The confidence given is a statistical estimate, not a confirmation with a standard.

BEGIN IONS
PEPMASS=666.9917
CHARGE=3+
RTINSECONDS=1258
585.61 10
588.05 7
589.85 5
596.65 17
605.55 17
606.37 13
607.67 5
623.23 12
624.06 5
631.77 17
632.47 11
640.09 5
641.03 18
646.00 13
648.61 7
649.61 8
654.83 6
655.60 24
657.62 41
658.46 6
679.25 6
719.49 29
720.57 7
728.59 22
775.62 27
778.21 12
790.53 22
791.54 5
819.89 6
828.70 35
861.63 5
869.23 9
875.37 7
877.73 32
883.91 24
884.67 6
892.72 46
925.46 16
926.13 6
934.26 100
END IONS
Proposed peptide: TNQTVVHEDNAAIRGM(+15.99)IN
Estimated confidence: 99%
Mods: oxidation on M16 | Formula: C81H135N27O30S | Monoisotopic mass: 1997.9589 Da | Precursor mass error: -2.8 ppm | Explained intensity: 58% | Backbone bonds with an ion: 10 of 17 | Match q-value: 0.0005 | Protein's organism: Bacillus subtilis | Observed mass: 1997.953 Da
Interpreted peaks:
- 719.49: y6
- 790.53: y7
- 861.63: y8
- 728.59: y13^2+
- 778.21: y14^2+
- 828.70: y15^2+
- 892.72: y16^2+
- 605.55: b11^2+
- 641.03: b12^2+
- 775.62: b14^2+
- 877.73: b16^2+
- 585.61: b16^3+
- 934.26: b17^2+
- 720.57: y6 13C
- 791.54: y7 13C

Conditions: In terms of species, the sample is from Bacillus subtilis subsp. subtilis str. 168. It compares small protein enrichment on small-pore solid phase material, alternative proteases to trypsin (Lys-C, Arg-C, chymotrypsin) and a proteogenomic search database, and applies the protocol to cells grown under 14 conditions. Experimental condition: strain: 168 trp+; material: cells (intracellular proteins); extract: Lys-C digest; method: LTQ Orbitrap Elite, CID. Proteolytic enzyme: trypsin. Fragmented by CID. Low-resolution MS/MS; allow 0.5 m/z on fragment masses.